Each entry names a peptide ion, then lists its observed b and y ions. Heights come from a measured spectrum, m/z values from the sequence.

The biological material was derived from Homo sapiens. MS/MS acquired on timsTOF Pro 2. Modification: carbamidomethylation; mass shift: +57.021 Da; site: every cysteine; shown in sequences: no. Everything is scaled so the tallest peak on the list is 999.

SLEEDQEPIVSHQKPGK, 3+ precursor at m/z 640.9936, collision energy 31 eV
301.187 617 y(3)
391.219 973 y(7)^2+
459.209 235 b(4)
545.822 962 y(10)^2+
674.373 492 y(12)^2+
731.886 382 y(13)^2+
781.432 957 y(7)
796.407 989 y(14)^2+
860.929 633 y(15)^2+
880.500 685 y(8)
887.934 999 b(16)^2+
1090.637 476 y(10)

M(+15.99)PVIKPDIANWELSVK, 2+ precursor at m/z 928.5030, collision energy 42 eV
245.095 310 b(2)
246.181 313 y(2)
333.213 379 y(3)
344.164 527 b(3)
446.297 531 y(4)
457.248 630 b(4)
575.340 513 y(5)
585.343 999 b(5)
682.396 469 b(6)
797.423 531 b(7)
875.462 310 y(7)
910.507 234 b(8)
946.499 210 y(8)
981.544 190 b(9)
1059.583 420 y(9)
1095.587 272 b(10)
1174.610 438 y(10)
1271.663 200 y(11)
1281.666 320 b(11)
1399.758 238 y(12)
1410.709 320 b(12)
1512.842 234 y(13)

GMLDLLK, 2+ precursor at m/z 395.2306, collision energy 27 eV
260.197 704 y(2)
373.281 239 y(3)
488.308 323 y(4)
601.392 999 y(5)
643.348 382 b(6)
732.432 261 y(6)

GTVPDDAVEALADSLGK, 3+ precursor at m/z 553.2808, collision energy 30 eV
317.218 848 y(3)
404.250 999 y(4)
519.277 587 y(5)
590.314 799 y(6)
656.289 418 b(7)
700.849 769 y(14)^2+
703.398 630 y(7)
774.436 963 y(8)
800.907 805 y(16)^2+
903.478 557 y(9)
955.437 509 b(10)
1002.547 254 y(10)
1073.584 829 y(11)
1303.638 388 y(13)

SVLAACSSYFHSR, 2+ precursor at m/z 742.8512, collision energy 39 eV
300.192 891 b(3)
371.229 866 b(4)
399.210 559 y(3)
442.266 999 b(5)
546.278 748 y(4)
602.297 640 b(6)
796.374 722 y(6)
883.406 471 y(7)
1043.436 697 y(8)
1114.474 446 y(9)
1185.511 440 y(10)
1298.595 405 y(11)

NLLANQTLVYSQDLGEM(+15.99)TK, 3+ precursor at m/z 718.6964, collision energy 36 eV
291.134 456 y(5)^2+
395.196 446 y(3)
412.255 704 b(4)
512.734 999 y(9)^2+
524.238 221 y(4)
581.260 513 y(5)
643.800 375 y(11)^2+
654.357 402 b(6)
750.866 469 y(13)^2+
755.405 476 b(7)
809.371 332 y(7)
868.489 164 b(8)
963.977 298 y(17)^2+
1024.462 77 y(9)
1187.525 231 y(10)
1286.593 530 y(11)

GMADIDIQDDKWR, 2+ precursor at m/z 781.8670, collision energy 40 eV
375.133 617 b(4)
488.217 617 b(5)
489.293 999 y(3)
603.244 398 b(6)
604.320 419 y(4)
716.328 727 b(7)
719.347 675 y(5)
847.406 497 y(6)
960.490 570 y(7)
1075.517 784 y(8)
1188.601 256 y(9)
1303.628 476 y(10)
1374.665 769 y(11)

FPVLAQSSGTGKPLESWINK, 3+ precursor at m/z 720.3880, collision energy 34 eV
245.128 999 b(2)
344.197 511 b(3)
457.281 488 b(4)
493.769 915 y(8)^2+
528.318 275 b(5)
560.319 413 y(4)
656.377 546 b(6)
708.878 626 y(13)^2+
743.409 524 b(7)
752.394 653 y(14)^2+
756.906 613 b(15)^2+
816.423 741 y(15)^2+
830.441 777 b(8)
851.942 706 y(16)^2+
893.462 422 b(17)^2+
908.484 568 y(17)^2+
950.004 631 b(18)^2+
958.018 733 y(18)^2+
986.531 480 y(8)
1007.026 302 b(19)^2+
1045.531 449 b(11)
1272.695 440 y(11)

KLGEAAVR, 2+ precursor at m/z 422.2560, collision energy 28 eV
242.186 112 b(2)
299.208 142 b(3)
345.224 286 y(3)
416.262 215 y(4)
428.250 131 b(4)
545.304 141 y(5)
602.326 999 y(6)
669.393 14 b(7)
715.410 766 y(7)

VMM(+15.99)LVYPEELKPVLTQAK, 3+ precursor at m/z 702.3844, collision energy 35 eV
378.152 999 b(3)
442.782 774 y(8)^2+
491.236 371 b(4)
499.324 351 y(9)^2+
560.340 869 y(5)
590.304 577 b(5)
628.366 395 y(11)^2+
676.893 944 y(12)^2+
756.461 577 y(7)
758.424 525 y(13)^2+
807.959 450 y(14)^2+
864.501 659 y(15)^2+
884.556 450 y(8)
938.018 557 y(16)^2+
997.640 304 y(9)
1126.683 344 y(10)
1352.778 162 y(12)
1515.842 261 y(13)

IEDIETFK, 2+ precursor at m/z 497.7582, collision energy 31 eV
243.134 806 b(2)
294.181 664 y(2)
358.161 411 b(3)
395.229 445 y(3)
524.271 999 y(4)
637.356 591 y(5)
752.383 806 y(6)
881.425 734 y(7)

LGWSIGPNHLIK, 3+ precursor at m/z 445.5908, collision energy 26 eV
361.221 510 y(6)^2+
373.281 628 y(3)
389.732 999 y(7)^2+
446.274 702 y(8)^2+
489.790 631 y(9)^2+
582.830 533 y(10)^2+
611.341 607 y(11)^2+
721.436 560 y(6)
778.457 888 y(7)
891.541 118 y(8)
978.573 560 y(9)
1075.568 250 b(10)